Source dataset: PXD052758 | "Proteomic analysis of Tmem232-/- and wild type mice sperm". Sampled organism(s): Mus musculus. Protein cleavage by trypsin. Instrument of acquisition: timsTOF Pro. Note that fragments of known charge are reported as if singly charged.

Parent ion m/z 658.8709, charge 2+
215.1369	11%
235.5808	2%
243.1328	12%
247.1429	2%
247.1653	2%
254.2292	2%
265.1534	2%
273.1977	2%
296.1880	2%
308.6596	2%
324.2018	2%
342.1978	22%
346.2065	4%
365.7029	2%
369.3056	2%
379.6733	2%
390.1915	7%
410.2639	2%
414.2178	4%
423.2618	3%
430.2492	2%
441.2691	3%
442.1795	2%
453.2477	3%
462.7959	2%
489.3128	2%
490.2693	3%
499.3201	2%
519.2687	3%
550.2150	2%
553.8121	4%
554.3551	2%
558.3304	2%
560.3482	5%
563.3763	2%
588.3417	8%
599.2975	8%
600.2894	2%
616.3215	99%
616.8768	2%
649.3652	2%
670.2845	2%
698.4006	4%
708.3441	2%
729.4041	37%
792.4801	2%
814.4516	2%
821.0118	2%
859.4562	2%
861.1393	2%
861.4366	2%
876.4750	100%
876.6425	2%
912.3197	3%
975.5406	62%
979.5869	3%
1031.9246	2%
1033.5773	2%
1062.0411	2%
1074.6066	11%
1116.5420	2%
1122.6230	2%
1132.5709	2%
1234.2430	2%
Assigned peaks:
mz,ion
519.2687,y4
616.3215,y5
729.4041,y6
876.4750,y7
975.5406,y8
1074.6066,y9
243.1328,b2
342.1978,b3
441.2691,b4
588.3417,b5
599.2975,y5-NH3
423.2618,b4-H2O
215.1369,a2
247.1429,internal VF
Possible peptides:
1. ELVVFLPALC[Carbamidomethyl]R (secure, 99%)
Modifications: carbamidomethylation on C10 | Explained intensity: 77% | From protein: Large ribosomal subunit protein eL8 (Rpl7a, P12970) | Residues: 165-175 | Termini: one end was not made by the enzyme